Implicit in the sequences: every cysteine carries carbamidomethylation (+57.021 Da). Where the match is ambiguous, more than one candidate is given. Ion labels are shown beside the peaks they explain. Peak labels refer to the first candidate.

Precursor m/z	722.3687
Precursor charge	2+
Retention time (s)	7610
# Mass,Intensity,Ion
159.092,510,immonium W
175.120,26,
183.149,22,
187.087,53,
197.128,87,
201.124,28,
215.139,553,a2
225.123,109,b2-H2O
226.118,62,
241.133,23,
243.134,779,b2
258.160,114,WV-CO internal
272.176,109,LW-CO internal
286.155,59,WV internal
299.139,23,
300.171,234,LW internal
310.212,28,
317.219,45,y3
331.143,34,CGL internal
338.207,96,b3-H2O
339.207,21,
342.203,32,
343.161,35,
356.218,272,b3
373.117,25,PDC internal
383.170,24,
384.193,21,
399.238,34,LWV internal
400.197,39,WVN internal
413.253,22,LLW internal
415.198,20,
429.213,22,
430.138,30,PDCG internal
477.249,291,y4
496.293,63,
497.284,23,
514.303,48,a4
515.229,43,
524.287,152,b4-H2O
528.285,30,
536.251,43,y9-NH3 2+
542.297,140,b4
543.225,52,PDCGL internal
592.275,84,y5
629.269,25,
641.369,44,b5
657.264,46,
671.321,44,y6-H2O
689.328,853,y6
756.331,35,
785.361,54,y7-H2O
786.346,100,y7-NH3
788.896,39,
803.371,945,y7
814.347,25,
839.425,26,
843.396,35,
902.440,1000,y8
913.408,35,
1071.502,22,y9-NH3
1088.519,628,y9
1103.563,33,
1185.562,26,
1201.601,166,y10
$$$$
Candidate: ELLWVNPDCGLK
Confidence: 0.99
Molecular formula: C65H102N16O19S; Matched intensity: 88%; Backbone bonds with an ion: 8 of 11; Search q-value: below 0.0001; Source protein: 5-methyltetrahydropteroyltriglutamate--homocysteine methyltransferase (metE, O67606); Taxon: Aquifex aeolicus; Residues whose order the peaks leave open: E1-L2, G10-K12

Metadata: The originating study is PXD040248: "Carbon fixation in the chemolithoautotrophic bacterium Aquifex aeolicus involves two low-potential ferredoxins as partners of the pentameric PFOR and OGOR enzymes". Organism: Aquifex aeolicus. Experimental condition: strain: VF5; material: cells; medium: SME mineral medium with thiosulfate under H2/CO2; time: late exponential phase; extract: total protein extract (5% SDS), S-Trap digestion. The protease used was trypsin. The fragmentation method was HCD, and the measurements were made on Q Exactive.